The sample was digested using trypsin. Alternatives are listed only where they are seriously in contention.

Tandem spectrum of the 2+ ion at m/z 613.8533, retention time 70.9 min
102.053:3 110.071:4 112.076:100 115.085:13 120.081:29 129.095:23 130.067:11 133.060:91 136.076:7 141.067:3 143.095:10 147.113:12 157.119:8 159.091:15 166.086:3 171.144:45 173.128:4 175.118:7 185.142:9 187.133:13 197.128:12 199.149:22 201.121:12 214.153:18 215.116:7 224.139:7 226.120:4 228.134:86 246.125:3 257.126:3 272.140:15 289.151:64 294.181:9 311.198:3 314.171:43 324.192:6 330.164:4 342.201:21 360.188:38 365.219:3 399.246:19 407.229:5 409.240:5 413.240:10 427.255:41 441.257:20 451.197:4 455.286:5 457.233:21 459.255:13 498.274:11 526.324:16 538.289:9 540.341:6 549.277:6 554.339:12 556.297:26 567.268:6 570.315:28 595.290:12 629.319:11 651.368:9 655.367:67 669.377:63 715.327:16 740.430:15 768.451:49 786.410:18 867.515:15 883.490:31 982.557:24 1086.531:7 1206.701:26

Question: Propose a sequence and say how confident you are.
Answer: VVDLVELVAK(fo)N (confidence 90%)

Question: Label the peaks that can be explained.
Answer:
133.060  y1
289.151  y2
314.171  b3
324.192  internal LVE-18
342.201  internal LVE
360.188  y3
409.240  b4-18
413.240  internal ELVA
427.255  b4
455.286  internal LVEL
457.233  internal DLVE
459.255  y4
526.324  b5
655.367  b6
768.451  b7
867.515  b8

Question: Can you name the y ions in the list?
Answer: y1, y2, y3 and y4.

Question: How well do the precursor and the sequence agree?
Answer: The theoretical value, m/z 613.8532, yields a relative error of +0.2 ppm.

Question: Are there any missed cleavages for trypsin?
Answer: No missed cleavages.